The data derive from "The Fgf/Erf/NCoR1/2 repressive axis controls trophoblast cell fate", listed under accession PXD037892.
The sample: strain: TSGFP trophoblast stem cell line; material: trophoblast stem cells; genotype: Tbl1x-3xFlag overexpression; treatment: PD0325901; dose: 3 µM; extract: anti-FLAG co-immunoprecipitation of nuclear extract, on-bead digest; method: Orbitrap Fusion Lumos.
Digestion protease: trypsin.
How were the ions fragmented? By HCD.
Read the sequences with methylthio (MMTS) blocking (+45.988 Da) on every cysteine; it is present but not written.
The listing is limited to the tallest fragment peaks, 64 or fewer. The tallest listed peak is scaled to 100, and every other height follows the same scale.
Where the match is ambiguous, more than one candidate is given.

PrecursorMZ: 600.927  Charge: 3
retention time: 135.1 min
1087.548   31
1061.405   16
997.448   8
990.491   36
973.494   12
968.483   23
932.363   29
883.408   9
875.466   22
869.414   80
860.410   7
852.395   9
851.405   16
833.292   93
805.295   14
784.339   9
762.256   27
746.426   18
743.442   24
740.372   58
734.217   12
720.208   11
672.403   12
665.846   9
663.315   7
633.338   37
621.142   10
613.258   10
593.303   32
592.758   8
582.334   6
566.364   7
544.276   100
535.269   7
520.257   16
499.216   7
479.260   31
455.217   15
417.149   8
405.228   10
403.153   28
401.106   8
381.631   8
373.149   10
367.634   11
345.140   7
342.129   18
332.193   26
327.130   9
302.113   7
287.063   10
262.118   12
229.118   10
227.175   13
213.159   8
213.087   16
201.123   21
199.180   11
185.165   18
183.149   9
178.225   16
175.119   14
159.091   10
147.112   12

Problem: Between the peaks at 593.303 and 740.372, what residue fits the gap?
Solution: Observed 147.069, residue mass 147.068, matched to phenylalanine (F).

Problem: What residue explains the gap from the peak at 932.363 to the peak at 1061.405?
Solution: Taking the difference yields 129.042, in agreement with glutamate (E), residue mass 129.043.

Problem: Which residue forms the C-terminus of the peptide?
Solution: It is lysine (K).

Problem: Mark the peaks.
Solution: 147.112 [y_1], 185.165 [a_2], 201.123 [internal-VE-CO], 213.159 [b_2], 229.118 [internal-VE], 262.118 [internal-FN], 287.063 [internal-CH], 332.193 [y_3], 381.631 [b_6^2], 401.106 [internal-CHN], 417.149 [b_7^2], 479.260 [y_4], 499.216 [b_4], 593.303 [y_5], 613.258 [b_5], 740.372 [y_6], 762.256 [b_6], 805.295 [a_7], 833.292 [b_7], 851.405 [y_7-H2O], 852.395 [y_7-NH3], 869.414 [y_7], 932.363 [b_8], 968.483 [y_8], 1061.405 [b_9]

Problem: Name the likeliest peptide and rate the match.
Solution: VLCHNCAVEFNFGQK (prob. 99%)

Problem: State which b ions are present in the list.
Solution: b2, b4, b5, b6, b7, b8 and b9.

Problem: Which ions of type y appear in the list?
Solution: y1, y3, y4, y5, y6, y7 and y8.

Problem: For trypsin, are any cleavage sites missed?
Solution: Count: 0.

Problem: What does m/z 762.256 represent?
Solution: The signal at m/z 762.256 is annotated b_6: the first 6 residues (VLCHNC), charge 1+.